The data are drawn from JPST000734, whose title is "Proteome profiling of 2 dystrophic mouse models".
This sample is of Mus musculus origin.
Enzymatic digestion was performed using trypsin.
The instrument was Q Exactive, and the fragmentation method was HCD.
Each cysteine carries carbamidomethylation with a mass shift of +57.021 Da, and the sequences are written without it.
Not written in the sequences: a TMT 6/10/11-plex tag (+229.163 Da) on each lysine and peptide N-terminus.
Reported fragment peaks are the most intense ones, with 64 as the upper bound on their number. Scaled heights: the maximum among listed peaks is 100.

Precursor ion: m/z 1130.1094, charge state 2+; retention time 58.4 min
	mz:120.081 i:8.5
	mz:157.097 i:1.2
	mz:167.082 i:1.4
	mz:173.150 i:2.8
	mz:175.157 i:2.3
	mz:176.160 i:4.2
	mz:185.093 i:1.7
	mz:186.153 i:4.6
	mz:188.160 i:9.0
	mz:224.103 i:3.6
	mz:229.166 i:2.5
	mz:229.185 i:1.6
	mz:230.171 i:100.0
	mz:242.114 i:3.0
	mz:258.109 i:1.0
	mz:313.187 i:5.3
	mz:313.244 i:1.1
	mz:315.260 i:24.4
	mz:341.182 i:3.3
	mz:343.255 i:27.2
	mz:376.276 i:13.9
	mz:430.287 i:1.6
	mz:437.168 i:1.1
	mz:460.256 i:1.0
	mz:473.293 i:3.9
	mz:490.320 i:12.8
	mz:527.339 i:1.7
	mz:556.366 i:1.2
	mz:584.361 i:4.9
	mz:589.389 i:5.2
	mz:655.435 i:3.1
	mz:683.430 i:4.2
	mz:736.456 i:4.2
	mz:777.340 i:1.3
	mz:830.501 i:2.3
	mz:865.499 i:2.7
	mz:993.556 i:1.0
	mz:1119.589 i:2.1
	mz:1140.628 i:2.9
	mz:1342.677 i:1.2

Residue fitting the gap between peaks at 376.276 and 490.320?
The spacing comes out at 114.044. That corresponds to asparagine (N), residue mass 114.043.

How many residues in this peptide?
Number of residues: 16.

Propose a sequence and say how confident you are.
LPSGVFSSDFQEFVNK
Match confidence: 0.99
Other possibilities: none

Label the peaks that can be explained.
{"120.081": "imm. F", "157.097": "internal GV", "167.082": "internal PS-H2O", "185.093": "internal PS", "224.103": "internal PSG-H2O", "230.171": "tag ion", "242.114": "internal PSG", "258.109": "internal QE", "315.260": "a1", "341.182": "internal PSGV", "343.255": "b1", "376.276": "y1", "437.168": "internal FSSD", "473.293": "y2-NH3", "490.320": "y2", "527.339": "b3", "556.366": "a4", "584.361": "b4", "589.389": "y3", "655.435": "a5", "683.430": "b5", "736.456": "y4", "830.501": "b6", "865.499": "y5", "993.556": "y6", "1119.589": "b9", "1140.628": "y7", "1342.677": "y9"}

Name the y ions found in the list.
y1, y2, y3, y4, y5, y6, y7 and y9.

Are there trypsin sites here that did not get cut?
Zero.

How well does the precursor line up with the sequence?
The error is +2.4 ppm, given a calculated m/z of 1130.1067.